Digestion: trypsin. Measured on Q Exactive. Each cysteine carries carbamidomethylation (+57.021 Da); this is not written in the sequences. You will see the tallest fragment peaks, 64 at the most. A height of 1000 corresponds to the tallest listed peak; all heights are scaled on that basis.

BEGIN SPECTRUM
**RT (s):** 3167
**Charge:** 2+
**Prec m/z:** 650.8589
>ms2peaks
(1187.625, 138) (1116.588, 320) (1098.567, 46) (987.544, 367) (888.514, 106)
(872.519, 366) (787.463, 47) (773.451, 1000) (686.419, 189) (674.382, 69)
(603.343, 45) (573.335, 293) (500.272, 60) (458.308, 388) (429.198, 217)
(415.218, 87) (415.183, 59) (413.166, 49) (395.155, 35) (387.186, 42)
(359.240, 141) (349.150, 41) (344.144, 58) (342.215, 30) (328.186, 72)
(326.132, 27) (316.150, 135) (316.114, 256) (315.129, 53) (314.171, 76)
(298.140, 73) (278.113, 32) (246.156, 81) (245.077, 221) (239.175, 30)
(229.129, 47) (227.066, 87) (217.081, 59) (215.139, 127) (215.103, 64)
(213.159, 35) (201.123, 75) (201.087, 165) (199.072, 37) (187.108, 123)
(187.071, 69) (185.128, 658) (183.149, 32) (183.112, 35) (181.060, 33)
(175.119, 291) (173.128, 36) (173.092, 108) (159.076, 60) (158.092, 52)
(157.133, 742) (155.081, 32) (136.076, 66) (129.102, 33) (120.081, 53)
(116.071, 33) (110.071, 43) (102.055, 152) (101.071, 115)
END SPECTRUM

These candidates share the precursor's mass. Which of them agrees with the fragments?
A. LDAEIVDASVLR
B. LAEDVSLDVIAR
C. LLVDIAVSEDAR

Option: B; peptide: LAEDVSLDVIAR.

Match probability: 99%
Peak annotations: 175.119 is y1; 246.156 is y2; 359.240 is y3; 458.308 is y4; 573.335 is y5; 686.419 is y6; 773.451 is y7; 872.519 is y8; 987.544 is y9; 1116.588 is y10; 1187.625 is y11; 185.128 is b2; 314.171 is b3; 429.198 is b4; 158.092 is y1-NH3; 229.129 is y2-NH3; 342.215 is y3-NH3; 157.133 is a2; 173.092 is int(AE-CO); 173.128 is int(SL-CO); 183.112 is int(SL-H2O); 187.108 is int(VS); 201.087 is int(AE); 201.123 is int(SL); 213.159 is int(VI); 215.103 is int(DV); 217.081 is int(ED-CO); 227.066 is int(ED-H2O); 245.077 is int(ED); 298.140 is int(SLD-H2O); 316.114 is int(AED); 316.150 is int(SLD); 326.132 is int(EDV-H2O); 328.186 is int(LDV); 344.144 is int(EDV); 415.183 is int(AEDV); 415.218 is int(DVSL); 102.055 is immonium E